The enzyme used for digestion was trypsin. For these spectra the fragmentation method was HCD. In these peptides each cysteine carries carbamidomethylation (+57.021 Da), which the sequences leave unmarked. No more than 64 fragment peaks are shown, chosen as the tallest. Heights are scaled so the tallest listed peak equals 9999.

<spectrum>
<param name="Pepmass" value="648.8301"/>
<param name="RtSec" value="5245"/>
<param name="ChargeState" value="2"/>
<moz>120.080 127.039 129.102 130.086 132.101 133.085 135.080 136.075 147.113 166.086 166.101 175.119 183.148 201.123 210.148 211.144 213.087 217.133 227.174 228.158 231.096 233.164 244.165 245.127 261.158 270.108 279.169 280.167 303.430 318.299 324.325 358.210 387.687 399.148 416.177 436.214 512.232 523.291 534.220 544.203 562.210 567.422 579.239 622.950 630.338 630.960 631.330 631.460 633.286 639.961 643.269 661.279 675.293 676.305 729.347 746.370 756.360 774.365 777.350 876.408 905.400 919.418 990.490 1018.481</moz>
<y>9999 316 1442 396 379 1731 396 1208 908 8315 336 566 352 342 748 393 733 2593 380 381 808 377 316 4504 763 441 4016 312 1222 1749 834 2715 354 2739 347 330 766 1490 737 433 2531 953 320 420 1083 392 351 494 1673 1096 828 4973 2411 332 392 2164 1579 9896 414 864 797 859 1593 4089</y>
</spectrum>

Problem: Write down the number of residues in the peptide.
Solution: Peptide length = 11 residues.

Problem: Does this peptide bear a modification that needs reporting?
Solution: None.

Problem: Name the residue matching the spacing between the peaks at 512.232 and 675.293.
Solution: Observed 163.061, residue mass 163.063, matched to tyrosine (Y).

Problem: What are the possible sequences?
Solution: LPDGEYVPFLF
Conf.: near certain

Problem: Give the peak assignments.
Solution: immonium F at 120.080, immonium Y at 136.075, y1 at 166.086, a2 at 183.148, b2 at 211.144, int. PD at 213.087, int. PF-CO at 217.133, int. PF at 245.127, y2-H2O at 261.158, int. PDG at 270.108, y2 at 279.169, int. PFL at 358.210, int. PDGE at 399.148, b5 at 512.232, y4 at 523.291, int. PDGEY at 562.210, int. PDGEYV at 661.279, b6 at 675.293, a7 at 746.370, b7-H2O at 756.360, b7 at 774.365, a9 at 990.490, b9 at 1018.481

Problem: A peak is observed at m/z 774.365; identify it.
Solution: The annotation at m/z 774.365 is b7, which stands for the first 7 residues (LPDGEYV), charge 1+.

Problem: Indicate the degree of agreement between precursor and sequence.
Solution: Theoretical m/z 648.8292; mass error +1.4 ppm.

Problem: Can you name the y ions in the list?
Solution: y1, y2 and y4.

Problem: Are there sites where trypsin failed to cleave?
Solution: Count: 0.